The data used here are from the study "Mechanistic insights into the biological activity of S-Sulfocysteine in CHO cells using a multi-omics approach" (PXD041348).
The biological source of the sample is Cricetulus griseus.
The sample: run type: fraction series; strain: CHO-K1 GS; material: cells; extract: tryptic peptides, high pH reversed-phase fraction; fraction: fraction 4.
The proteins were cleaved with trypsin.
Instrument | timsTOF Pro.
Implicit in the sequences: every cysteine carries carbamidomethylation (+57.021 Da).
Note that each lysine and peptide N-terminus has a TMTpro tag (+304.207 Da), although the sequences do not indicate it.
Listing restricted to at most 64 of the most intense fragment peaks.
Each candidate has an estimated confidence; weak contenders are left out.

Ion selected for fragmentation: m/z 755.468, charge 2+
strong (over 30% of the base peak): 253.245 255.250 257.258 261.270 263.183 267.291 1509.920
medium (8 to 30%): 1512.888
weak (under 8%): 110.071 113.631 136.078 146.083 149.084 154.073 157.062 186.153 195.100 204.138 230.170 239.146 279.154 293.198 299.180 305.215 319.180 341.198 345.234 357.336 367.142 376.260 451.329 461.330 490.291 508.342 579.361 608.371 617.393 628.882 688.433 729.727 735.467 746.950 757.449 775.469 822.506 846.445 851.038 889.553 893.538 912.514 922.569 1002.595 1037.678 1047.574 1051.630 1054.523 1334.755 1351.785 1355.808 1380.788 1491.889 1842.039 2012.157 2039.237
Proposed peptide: AQLASLNGK
Confidence: 90%
Theoretical neutral mass: 1508.9172 Da | Bond coverage: 4 of 8 | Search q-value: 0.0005 | Observed mass: 1508.921 Da | Order taken from the database: A1-L3, L6-N7, G8-K9
What each peak is:
cleaved tag	305.215
y2	508.342
b3	617.393
b4	688.433
y4	735.467
precursor-NH3++	746.950
b5-H2O	757.449
b5	775.469
y5	822.506
y6	893.538
b7	1002.595
precursor	1509.920